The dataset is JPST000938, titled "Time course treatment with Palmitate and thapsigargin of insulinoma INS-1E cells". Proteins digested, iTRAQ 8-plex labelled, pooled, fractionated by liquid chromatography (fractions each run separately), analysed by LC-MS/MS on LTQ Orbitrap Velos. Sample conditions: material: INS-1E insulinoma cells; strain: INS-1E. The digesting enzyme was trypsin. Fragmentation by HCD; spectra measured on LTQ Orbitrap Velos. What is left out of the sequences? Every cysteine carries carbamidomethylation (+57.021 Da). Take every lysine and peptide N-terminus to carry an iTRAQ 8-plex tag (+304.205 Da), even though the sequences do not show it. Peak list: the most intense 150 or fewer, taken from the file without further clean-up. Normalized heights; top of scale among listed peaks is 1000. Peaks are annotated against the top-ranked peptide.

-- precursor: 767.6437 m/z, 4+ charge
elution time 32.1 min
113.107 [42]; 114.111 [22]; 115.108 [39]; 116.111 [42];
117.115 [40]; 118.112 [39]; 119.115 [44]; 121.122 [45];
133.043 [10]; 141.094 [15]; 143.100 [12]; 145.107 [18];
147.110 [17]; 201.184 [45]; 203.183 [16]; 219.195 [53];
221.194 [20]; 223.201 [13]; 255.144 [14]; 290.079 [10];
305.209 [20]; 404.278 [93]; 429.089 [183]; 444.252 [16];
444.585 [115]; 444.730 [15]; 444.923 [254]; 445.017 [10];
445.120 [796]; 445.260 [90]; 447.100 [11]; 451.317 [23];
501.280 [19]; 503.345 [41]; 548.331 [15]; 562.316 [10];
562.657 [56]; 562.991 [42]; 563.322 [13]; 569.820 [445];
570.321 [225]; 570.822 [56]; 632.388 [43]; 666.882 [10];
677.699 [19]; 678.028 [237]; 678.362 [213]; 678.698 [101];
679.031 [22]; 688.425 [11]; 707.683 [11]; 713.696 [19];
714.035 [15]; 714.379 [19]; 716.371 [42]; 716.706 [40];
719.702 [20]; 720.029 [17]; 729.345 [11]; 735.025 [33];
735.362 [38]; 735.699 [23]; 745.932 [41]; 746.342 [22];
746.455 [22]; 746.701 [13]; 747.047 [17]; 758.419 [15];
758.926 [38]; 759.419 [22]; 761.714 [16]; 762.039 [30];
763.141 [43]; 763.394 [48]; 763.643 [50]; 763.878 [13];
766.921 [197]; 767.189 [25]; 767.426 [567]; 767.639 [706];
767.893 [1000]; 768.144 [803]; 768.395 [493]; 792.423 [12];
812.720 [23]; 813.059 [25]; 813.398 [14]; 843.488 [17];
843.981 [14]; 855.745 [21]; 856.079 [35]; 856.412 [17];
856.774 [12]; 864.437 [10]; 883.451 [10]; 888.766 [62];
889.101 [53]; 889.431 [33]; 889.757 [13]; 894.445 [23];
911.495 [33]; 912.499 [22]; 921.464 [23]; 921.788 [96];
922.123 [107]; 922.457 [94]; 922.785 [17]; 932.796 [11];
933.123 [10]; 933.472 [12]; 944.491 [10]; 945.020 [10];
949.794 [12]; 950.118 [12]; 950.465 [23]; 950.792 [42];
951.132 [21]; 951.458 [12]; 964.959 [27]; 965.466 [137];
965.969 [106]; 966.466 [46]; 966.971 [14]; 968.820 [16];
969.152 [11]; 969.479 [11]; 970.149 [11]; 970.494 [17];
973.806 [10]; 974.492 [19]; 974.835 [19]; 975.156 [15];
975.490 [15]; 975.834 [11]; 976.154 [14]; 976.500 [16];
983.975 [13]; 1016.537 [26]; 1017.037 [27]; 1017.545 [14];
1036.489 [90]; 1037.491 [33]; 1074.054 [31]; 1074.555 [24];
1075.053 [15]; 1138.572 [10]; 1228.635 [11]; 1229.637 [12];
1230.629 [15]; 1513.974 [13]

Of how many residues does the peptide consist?
It has 22 residues.

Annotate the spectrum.
501.280 y4, 911.495 y8, 569.820 y10++, 843.488 y12++, 562.657 y12+++, 1016.537 y16++, 678.028 y16+++, 1074.054 y17++, 716.371 y17+++, 1138.572 y18++, 812.720 y19+++, 855.745 y20+++, 888.766 y21+++, 404.278 b1, 503.345 b2, 632.388 b3, 792.423 b4, 921.464 b5, 1036.489 b6, 965.466 b12++, 719.702 b14+++, 932.796 b20+++, 255.144 y2-NH3, 763.141 prec-H2O++++, 763.394 prec-NH3++++, 767.639 prec++++, 133.043 imm. C(cam), 305.209 tag ion, 113.107 tag reporter, 114.111 tag reporter, 115.108 tag reporter, 116.111 tag reporter, 117.115 tag reporter, 118.112 tag reporter, 119.115 tag reporter, 121.122 tag reporter, 562.991 y12+++ isotope, 563.322 y12+++ 2nd isotope, 570.321 y10++ isotope, 570.822 y10++ 2nd isotope, 678.362 y16+++ isotope, 678.698 y16+++ 2nd isotope, 679.031 y16+++ 3rd isotope, 716.706 y17+++ isotope, 720.029 b14+++ isotope, 763.643 prec-NH3++++ isotope, 767.893 prec++++ isotope, 768.144 prec++++ 2nd isotope, 768.395 prec++++ 3rd isotope, 813.059 y19+++ isotope, 813.398 y19+++ 2nd isotope, 843.981 y12++ isotope, 856.079 y20+++ isotope, 856.412 y20+++ 2nd isotope, 889.101 y21+++ isotope, 889.431 y21+++ 2nd isotope, 889.757 y21+++ 3rd isotope, 912.499 y8 isotope, 933.123 b20+++ isotope, 933.472 b20+++ 2nd isotope, 965.969 b12++ isotope, 966.466 b12++ 2nd isotope, 966.971 b12++ 3rd isotope, 1017.037 y16++ isotope, 1017.545 y16++ 2nd isotope, 1037.491 b6 isotope, 1074.555 y17++ isotope, 1075.053 y17++ 2nd isotope

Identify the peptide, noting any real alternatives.
VVECEDGSSDKDARPALETQPR (confidence 99%)

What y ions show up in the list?
y4, y8, y10, y12, y16, y17, y18, y19, y20 and y21.